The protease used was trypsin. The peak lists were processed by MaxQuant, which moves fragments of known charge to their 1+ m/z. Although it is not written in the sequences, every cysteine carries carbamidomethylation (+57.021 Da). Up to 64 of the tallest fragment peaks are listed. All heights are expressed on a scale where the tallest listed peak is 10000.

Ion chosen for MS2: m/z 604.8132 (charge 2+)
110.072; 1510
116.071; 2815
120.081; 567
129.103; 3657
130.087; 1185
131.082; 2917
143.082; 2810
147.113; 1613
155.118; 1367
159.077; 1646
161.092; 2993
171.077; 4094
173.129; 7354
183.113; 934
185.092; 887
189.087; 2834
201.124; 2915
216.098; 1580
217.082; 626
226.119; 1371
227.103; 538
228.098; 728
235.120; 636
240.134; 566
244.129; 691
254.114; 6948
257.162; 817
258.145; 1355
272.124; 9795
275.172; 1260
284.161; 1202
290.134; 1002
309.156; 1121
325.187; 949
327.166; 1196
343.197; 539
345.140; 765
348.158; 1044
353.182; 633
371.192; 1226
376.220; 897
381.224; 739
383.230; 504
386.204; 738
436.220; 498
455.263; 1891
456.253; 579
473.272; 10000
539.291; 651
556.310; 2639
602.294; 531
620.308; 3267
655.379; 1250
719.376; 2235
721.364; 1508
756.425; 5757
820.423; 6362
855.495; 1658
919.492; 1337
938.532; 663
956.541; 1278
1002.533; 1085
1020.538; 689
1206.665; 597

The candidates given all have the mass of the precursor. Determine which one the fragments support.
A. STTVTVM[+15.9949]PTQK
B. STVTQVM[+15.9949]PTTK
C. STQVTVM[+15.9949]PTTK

It's A: STTVTVM[+15.9949]PTQK. The b and y ions that match come to 11 for A, 4 for B and 3 for C.

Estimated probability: 99%
Ions assigned: 147.113 = y1, 275.172 = y2, 376.220 = y3, 473.272 = y4, 620.308 = y5, 719.376 = y6, 820.423 = y7, 919.492 = y8, 1020.538 = y9, 189.087 = b2, 290.134 = b3, 129.103 = y1-H2O, 130.087 = y1-NH3, 257.162 = y2-H2O, 258.145 = y2-NH3, 455.263 = y4-H2O, 556.310 = y5-CH4SO, 602.294 = y5-H2O, 655.379 = y6-CH4SO, 756.425 = y7-CH4SO, 855.495 = y8-CH4SO, 956.541 = y9-CH4SO, 1002.533 = y9-H2O, 171.077 = b2-H2O, 272.124 = b3-H2O, 371.192 = b4-H2O, 161.092 = a2, 173.129 = int. TV-CO, 183.113 = int. TV-H2O, 201.124 = int. TV, 309.156 = int. PTQ-H2O, 327.166 = int. PTQ, 348.158 = int. TVM[+15.9949]